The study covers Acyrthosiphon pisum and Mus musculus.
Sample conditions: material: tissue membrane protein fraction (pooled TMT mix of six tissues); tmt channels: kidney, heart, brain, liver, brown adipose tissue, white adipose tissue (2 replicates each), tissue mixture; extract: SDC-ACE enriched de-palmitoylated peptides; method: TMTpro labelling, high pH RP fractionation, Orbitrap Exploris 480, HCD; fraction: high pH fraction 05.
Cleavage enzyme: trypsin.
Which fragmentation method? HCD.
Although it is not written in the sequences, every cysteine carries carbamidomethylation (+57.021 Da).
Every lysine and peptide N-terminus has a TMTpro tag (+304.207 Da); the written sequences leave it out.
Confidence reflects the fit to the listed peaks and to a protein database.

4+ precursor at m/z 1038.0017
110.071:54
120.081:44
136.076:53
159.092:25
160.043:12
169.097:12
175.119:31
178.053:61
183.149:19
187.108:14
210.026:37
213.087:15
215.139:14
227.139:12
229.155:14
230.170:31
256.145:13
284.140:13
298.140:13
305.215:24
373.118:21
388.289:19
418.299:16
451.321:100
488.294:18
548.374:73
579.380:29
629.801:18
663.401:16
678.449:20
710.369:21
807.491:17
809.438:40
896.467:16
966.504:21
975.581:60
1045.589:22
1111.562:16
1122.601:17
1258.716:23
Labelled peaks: 120.081 -> imm(F), 136.076 -> imm(Y), 159.092 -> imm(W), 169.097 -> internal PA, 187.108 -> internal VS, 213.087 -> internal PD, 256.145 -> internal PW-CO, 284.140 -> internal PW, 298.140 -> internal PAE, 305.215 -> whole tag, 373.118 -> internal PDC, 451.321 -> y1, 488.294 -> y6++, 579.380 -> y2, 678.449 -> y3, 710.369 -> b3, 807.491 -> y4, 809.438 -> b4, 896.467 -> b5, 975.581 -> y6, 1111.562 -> b7, 1258.716 -> y8
What it could be:
1. EEFVSSQM[Oxidation]YSTNYDQILPDCYPWPAEVQK (0.90)
Molecular formula: C174[13C]14H276N38[15N]4O59S2
Calculated mass: 4147.9680 Da
Precursor mass error: +2.3 ppm
Source protein: NADP-dependent malic enzyme (Me1, P06801)
Location: 537-565
Precursor neutral mass: 4147.978 Da